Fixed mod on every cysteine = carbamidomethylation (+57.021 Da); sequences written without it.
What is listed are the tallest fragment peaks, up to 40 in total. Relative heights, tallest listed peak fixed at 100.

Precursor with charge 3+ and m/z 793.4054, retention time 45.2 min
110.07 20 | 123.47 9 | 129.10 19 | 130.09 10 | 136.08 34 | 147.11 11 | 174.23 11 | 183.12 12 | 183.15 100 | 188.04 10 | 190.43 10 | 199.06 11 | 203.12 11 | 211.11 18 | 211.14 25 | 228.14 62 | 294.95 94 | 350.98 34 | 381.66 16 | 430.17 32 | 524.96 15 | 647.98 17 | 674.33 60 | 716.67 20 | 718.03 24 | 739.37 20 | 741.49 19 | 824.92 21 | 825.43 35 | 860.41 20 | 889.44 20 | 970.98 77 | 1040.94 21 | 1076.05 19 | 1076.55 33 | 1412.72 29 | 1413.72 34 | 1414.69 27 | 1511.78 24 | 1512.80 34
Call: INPIYEHVGYTTLNREPAYK
ID confidence: 0.90
Precursor error: -5.2 ppm; Matched intensity: 43%; Bond coverage: 7 of 19; Species: Homo sapiens; Precursor neutral mass: 2377.194 Da; Residues whose order the peaks leave open: I1-N2, P3-I4, G9-Y19
What each peak is: immonium H = 110.07, y(1)-H2O = 129.10, y(1)-NH3 = 130.09, immonium Y = 136.08, y(1) = 147.11, b(2)-NH3 = 211.11, b(2) = 228.14, internal-YEH = 430.17, internal-PIYEHV = 739.37, y(14)²⁺ = 824.92, y(15)²⁺ = 889.44, y(16)²⁺ = 970.98, y(18)²⁺ = 1076.05, y(18)²⁺+i = 1076.55, y(12) = 1412.72, y(12)+i = 1413.72, y(13) = 1511.78

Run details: The sample material stems from Homo sapiens. The spectra were recorded with HCD fragmentation.